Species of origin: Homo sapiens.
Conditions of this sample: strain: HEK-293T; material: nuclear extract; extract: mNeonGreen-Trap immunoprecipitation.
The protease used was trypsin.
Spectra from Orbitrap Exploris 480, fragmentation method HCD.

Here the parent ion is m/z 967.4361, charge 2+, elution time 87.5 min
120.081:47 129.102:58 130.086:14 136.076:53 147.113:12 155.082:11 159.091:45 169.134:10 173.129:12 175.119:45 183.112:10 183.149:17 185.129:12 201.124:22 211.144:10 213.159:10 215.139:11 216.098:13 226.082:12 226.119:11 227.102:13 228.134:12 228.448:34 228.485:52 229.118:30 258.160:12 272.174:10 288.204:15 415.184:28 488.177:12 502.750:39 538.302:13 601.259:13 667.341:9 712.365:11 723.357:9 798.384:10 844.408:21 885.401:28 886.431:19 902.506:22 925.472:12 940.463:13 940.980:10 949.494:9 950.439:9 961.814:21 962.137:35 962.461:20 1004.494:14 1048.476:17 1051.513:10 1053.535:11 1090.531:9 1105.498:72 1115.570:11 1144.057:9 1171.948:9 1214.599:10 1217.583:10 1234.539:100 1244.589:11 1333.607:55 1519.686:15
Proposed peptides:
* LDADWVEGYSMEYLSR, probability 99%
Precursor error: +0.7 ppm
Explained intensity: 40%
Bonds covered: 10 of 15
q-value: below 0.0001
Taxon: Homo sapiens
Neutral mass: 1932.858 Da
Labelled peaks:
120.081 47 none
129.102 58 none
130.086 14 none
136.076 53 Y immonium
147.113 12 none
155.082 11 none
159.091 45 W immonium
169.134 10 none
173.129 12 none
175.119 45 y1
183.112 10 none
183.149 17 none
185.129 12 none
201.124 22 a2
211.144 10 none
213.159 10 none
215.139 11 none
216.098 13 none
226.082 12 none
226.119 11 none
227.102 13 none
228.134 12 none
228.448 34 none
228.485 52 none
229.118 30 b2
258.160 12 none
272.174 10 none
288.204 15 none
415.184 28 b4
488.177 12 int(DADW)
502.750 39 none
538.302 13 y4
601.259 13 b5
667.341 9 y5
712.365 11 none
723.357 9 none
798.384 10 y6
844.408 21 none
885.401 28 none
886.431 19 none
902.506 22 none
925.472 12 none
940.463 13 none
940.980 10 none
949.494 9 none
950.439 9 none
961.814 21 none
962.137 35 none
962.461 20 none
1004.494 14 none
1048.476 17 y8
1051.513 10 none
1053.535 11 none
1090.531 9 none
1105.498 72 y9
1115.570 11 none
1144.057 9 none
1171.948 9 none
1214.599 10 none
1217.583 10 none
1234.539 100 y10
1244.589 11 none
1333.607 55 y11
1519.686 15 y12